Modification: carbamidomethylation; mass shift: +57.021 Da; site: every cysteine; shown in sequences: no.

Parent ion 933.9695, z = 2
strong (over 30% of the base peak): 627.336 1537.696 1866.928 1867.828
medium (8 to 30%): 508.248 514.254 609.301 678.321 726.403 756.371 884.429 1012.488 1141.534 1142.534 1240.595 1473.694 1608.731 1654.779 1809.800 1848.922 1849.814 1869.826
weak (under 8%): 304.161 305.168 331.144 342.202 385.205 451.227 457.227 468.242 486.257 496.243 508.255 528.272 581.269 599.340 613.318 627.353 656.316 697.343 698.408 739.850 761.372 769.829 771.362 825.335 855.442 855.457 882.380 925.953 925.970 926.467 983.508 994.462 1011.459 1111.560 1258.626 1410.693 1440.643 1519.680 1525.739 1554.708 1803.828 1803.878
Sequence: VIEDGIVEQQFTGFER
How sure: 99%
Runners-up: none
Mods: none
Elemental formula: C83H127N21O28
Calculated mass: 1865.9159 Da
Mass error: +4.6 ppm
Order not shown by the fragments: V1-I2, E15-R16
Marked peaks: 304.161 y(2), 451.227 y(3), 508.248 y(4), 609.301 y(5), 756.371 y(6), 884.429 y(7), 1012.488 y(8), 1141.534 y(9), 1240.595 y(10), 1410.693 y(12), 1525.739 y(13), 1654.779 y(14), 342.202 b(3), 457.227 b(4), 514.254 b(5), 627.336 b(6), 726.403 b(7), 855.442 b(8), 983.508 b(9), 1111.560 b(10), 1258.626 b(11), 994.462 y(8)-H2O, 697.343 y(12)-NH3^2, 496.243 b(5)-H2O, 486.257 a(5), 599.340 a(6), 698.408 a(7), 1866.928 precursor, 1142.534 y(9) isotope

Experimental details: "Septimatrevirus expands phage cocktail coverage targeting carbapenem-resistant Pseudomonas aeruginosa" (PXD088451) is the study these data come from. The protein sample was treated with trypsin for digestion. Instrument: timsTOF HT.